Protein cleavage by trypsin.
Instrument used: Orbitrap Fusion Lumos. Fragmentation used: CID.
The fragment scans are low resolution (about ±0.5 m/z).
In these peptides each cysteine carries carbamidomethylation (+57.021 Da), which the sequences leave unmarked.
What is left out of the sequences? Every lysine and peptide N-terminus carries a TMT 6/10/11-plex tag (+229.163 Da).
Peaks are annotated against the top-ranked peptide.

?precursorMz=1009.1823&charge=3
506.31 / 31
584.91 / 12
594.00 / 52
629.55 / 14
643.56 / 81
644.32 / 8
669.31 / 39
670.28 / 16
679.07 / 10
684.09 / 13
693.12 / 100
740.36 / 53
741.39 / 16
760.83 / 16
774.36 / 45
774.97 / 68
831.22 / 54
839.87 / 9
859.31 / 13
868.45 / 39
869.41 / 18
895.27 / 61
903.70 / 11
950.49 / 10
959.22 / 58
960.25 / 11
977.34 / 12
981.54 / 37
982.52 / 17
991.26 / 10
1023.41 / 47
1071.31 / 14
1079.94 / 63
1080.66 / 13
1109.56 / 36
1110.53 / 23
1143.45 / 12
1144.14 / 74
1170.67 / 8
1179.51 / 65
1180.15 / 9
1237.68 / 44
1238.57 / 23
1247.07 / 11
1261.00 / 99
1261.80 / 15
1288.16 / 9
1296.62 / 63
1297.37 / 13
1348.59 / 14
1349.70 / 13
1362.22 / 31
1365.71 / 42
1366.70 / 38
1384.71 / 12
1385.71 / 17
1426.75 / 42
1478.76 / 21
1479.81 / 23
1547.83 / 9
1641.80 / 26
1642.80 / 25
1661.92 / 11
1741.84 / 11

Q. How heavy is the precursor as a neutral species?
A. With 1.00728 as the proton mass, (m/z − 1.00728) × 3 = 3024.525 Da.

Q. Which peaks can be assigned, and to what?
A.
y4 506.31
y5 +Y 669.31
y6 +A 740.36
y7 +Q 868.45
y8 +L 981.54
y9 +Q 1109.56
y10 +Q 1237.68
y11 +Q 1365.71
y12 +L 1478.76
y13 +Y 1641.80
b9++ 594.00
b10++ +V 643.56
b11 +V 1384.71
b11++ 693.12
b12 +Y 1547.83
b12++ 774.36
b13++ +L 831.22
b15++ +QQ 959.22
b16++ +Q 1023.41
b17++ +L 1079.94
b18++ +Q 1143.45
b19++ +A 1179.51
b20++ +Y 1261.00
b21++ +A 1296.62
y11-NH3 1348.59
b14++ or y23+++ 895.27
y5 13C 670.28
y6 13C 741.39
y7 13C 869.41
y8 13C 982.52
y9 13C 1110.53
y10 13C 1238.57
y11-NH3 13C 1349.70
y11 13C 1366.70
y12 13C 1479.81
y13 13C 1642.80

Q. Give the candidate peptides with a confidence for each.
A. ISSTSHTQDVVYLQQQLQAYAMER
ID confidence: high
Lower-ranked matches: none found

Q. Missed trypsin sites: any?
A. There are none.

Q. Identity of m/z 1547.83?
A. The ion b12 gives the peak at m/z 1547.83; it corresponds to the first 12 residues (ISSTSHTQDVVY), charge 1+.